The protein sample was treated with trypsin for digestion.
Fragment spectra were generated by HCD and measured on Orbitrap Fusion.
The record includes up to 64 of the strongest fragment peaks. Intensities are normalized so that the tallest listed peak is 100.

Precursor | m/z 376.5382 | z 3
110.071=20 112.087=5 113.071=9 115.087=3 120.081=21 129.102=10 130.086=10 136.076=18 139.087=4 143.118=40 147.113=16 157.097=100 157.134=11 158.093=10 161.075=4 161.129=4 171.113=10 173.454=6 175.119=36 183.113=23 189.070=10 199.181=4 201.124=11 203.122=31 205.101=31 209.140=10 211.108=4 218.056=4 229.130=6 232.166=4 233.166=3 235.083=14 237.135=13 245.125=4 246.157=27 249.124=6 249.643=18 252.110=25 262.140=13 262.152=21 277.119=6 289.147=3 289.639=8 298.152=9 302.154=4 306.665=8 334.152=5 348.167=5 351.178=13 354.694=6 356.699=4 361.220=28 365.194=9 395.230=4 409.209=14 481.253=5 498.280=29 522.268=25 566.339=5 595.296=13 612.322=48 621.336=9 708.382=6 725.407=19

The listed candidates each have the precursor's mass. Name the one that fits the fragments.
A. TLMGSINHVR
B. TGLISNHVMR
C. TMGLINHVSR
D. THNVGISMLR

C, peptide TMGLINHVSR. Series b and y, matched ions: 2 for A, 1 for B, 8 for C and 1 for D.

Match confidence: 99%
Annotated peaks: immonium H at 110.07, immonium R-NH3 at 112.09, y1-NH3 at 158.09, y1 at 175.12, a2 at 205.10, y2-NH3 at 245.13, y4++ at 249.64, y2 at 262.15, y5-NH3++ at 298.15, internal MGL at 302.15, y5++ at 306.67, internal NHV at 351.18, y6-NH3++ at 354.69, y3 at 361.22, internal INH at 365.19, y4-NH3 at 481.25, y4 at 498.28, y5-NH3 at 595.30, y5 at 612.32, y6-NH3 at 708.38, y6 at 725.41